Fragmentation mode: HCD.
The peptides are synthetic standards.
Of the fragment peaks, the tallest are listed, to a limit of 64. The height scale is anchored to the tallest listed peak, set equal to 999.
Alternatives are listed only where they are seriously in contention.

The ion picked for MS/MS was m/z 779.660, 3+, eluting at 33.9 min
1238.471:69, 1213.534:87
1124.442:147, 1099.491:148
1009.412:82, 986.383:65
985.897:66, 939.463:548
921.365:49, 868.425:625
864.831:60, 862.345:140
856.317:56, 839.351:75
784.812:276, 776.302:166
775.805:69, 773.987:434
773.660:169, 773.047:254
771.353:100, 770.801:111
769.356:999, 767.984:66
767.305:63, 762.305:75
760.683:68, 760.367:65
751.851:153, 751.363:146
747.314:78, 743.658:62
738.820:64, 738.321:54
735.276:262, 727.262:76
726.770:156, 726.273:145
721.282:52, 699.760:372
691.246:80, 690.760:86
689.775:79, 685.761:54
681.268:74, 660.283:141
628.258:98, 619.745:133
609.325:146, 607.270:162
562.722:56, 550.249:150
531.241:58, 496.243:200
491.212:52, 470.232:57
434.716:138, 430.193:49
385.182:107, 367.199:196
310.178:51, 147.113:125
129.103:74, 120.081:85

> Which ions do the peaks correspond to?
147.113 -> y1 | 310.178 -> y2 | 367.199 -> y3 | 496.243 -> y4 | 609.325 -> y5 | 769.356 -> y6 | 385.182 -> y6^2 | 868.425 -> y7 | 434.716 -> y7^2 | 939.463 -> y8 | 470.232 -> y8^2 | 1099.491 -> y9 | 550.249 -> y9^2 | 1213.534 -> y10 | 607.270 -> y10^2 | 738.321 -> y12^2 | 839.351 -> y14^2 | 430.193 -> b4 | 531.241 -> b5 | 660.283 -> b6 | 747.314 -> b7 | 862.345 -> b8 | 1009.412 -> b9 | 1124.442 -> b10 | 562.722 -> b10^2 | 1238.471 -> b11 | 619.745 -> b11^2 | 699.760 -> b12^2 | 735.276 -> b13^2 | 784.812 -> b14^2 | 864.831 -> b15^2 | 921.365 -> b16^2 | 985.897 -> b17^2 | 129.103 -> y1-H2O | 690.760 -> b12-H2O^2 | 691.246 -> b12-NH3^2 | 726.273 -> b13-H2O^2 | 726.770 -> b13-NH3^2 | 775.805 -> b14-H2O^2 | 776.302 -> b14-NH3^2 | 856.317 -> b15-NH3^2 | 773.660 -> p-H2O^3 | 773.987 -> p-NH3^3 | 120.081 -> F immonium | 738.820 -> y12^2+i

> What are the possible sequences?
GDKETESDFDNC(+57.02)AVC(+57.02)IEGYK
Certainty: secure, 99%
Competing matches: none

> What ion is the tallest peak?
The ion observed at m/z 769.356 is y6. It represents the last 6 residues (CIEGYK), charge 1+.

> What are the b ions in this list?
b4, b5, b6, b7, b8, b9, b10, b11, b12, b13, b14, b15, b16 and b17.